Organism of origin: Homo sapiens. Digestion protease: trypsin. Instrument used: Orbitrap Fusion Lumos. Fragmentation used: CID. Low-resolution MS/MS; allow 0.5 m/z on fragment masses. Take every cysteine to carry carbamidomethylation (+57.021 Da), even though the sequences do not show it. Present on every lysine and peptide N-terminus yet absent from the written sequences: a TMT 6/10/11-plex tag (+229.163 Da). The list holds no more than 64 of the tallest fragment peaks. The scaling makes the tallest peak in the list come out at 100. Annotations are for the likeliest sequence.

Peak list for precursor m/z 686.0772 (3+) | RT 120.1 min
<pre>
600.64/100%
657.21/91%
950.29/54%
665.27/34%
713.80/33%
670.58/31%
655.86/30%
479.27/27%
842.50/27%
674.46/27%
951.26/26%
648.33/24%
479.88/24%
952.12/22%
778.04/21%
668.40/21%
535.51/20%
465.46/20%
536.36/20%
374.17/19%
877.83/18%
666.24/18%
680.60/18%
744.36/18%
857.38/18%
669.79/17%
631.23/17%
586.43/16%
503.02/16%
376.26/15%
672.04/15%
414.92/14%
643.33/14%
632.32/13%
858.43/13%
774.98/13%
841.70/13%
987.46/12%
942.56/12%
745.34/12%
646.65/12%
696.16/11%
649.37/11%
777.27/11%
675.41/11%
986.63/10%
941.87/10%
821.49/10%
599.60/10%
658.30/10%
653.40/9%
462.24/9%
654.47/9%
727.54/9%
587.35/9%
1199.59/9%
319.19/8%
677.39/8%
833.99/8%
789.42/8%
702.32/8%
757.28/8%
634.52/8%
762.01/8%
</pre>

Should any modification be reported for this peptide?
None.

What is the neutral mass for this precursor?
2055.210 Da, i.e. (m/z − 1.00728) × 3.

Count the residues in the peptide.
13 residues.

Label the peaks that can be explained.
y3 (374.17) | y5 (631.23) | y6 (744.36) | y7 (857.38) | y8 (986.63) | b3^2 (414.92) | b4^2 (479.27) | b6 (1199.59) | b6^2 (600.64) | b7^2 (657.21) | b8^2 (713.80) | b11^2 (877.83) | b12^2 (941.87)

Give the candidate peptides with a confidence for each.
KLQELELLQEAQR (confident)

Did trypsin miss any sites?
1 found, after K1.

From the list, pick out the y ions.
y3, y5, y6, y7 and y8.